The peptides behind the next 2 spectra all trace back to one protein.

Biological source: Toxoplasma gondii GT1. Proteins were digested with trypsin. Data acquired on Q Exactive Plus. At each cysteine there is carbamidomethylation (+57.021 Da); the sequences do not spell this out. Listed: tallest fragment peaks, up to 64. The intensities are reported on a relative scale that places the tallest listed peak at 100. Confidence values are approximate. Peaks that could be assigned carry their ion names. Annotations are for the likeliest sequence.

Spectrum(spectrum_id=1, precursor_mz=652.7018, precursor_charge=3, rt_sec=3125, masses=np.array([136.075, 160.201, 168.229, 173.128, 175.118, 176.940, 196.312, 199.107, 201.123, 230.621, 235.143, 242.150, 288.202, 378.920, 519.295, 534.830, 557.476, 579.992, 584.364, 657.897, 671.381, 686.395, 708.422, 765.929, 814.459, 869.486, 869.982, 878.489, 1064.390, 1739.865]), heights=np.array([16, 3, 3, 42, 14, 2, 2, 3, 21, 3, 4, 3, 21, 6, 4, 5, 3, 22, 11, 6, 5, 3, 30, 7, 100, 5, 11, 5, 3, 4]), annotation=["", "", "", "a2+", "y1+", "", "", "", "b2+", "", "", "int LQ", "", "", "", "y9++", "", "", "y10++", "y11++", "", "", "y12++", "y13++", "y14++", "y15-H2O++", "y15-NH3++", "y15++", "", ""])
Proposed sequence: SLQPDTFVLEATLPIRR, probability 0.99

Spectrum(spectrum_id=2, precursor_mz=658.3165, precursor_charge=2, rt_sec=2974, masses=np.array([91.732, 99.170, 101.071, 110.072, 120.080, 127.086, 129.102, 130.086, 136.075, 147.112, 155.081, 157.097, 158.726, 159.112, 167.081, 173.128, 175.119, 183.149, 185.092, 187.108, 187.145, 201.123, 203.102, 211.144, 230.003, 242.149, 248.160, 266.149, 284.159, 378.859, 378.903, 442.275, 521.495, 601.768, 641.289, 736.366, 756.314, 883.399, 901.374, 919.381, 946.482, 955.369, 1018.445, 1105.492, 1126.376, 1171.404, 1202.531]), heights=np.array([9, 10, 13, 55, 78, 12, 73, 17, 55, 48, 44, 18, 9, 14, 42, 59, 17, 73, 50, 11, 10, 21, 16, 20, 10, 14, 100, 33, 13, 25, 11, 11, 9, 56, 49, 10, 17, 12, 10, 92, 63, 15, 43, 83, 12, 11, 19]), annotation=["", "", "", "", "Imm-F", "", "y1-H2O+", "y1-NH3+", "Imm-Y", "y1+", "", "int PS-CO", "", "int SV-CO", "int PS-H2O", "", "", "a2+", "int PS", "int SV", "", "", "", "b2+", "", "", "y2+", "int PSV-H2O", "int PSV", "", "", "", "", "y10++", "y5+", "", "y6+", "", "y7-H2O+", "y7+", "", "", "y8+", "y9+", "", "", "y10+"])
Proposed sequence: IPSVYDMFDTK, probability 0.99

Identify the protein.
Transmembrane protein (TGGT1_299780, A0A125YGU0).

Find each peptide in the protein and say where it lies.
IPSVYDMFDTK (119-129), SLQPDTFVLEATLPIRR (274-290).

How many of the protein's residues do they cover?
Out of 545 residues, 28; that is 5%.